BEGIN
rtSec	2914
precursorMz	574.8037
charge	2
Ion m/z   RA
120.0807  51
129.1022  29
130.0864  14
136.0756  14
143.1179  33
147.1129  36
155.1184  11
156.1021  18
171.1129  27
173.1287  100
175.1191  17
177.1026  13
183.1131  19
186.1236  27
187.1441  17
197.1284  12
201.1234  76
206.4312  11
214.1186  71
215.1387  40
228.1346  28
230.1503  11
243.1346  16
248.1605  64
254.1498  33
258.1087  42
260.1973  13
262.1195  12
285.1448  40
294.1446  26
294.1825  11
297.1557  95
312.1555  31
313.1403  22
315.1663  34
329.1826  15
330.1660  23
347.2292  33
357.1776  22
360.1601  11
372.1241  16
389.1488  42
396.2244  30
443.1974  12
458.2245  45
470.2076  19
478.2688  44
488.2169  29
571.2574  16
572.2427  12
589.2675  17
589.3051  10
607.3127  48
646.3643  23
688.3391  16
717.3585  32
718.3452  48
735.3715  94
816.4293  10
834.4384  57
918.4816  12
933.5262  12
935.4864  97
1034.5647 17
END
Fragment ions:
147.1129  y1 +K
248.1605  y2 +T
347.2292  y3 +V
478.2688  y4 +M
607.3127  y5 +E
735.3715  y6 +Q
834.4384  y7 +V
935.4864  y8 +T
1034.5647  y9 +V
214.1186  b2 +(carb)-AV
315.1663  b3 +T
129.1022  y1-H2O
130.0864  y1-NH3
230.1503  y2-H2O
589.3051  y5-H2O
717.3585  y6-H2O
718.3452  y6-NH3
816.4293  y7-H2O
297.1557  b3-H2O
396.2244  b4-H2O
186.1236  a2
173.1287  int VT-CO
183.1131  int VT-H2O
201.1234  int VT
228.1346  int VQ
258.1087  int QE
329.1826  int TVQ
357.1776  int VQE
360.1601  int EMV
389.1488  int QEM
458.2245  int TVQE
488.2169  int VQEM
First choice: (carb)-AVTVQEMVTK, 99%
Modifications: carbamylation on the N-terminus
Precursor error: +1.9 ppm
Share of listed intensity explained: 67%
Backbone bonds with an ion: 9 of 9
Protein match: Talin-1 (TLN1, Q9Y490)
Residues: 1865-1874
Organism: Homo sapiens
Neutral mass: 1147.593 Da
Stretches of unproven order: none

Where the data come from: The sample is from Homo sapiens. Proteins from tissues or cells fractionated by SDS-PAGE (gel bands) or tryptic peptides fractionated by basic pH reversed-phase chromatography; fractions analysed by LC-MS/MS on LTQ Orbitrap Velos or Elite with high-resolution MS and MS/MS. The fragments were produced by HCD.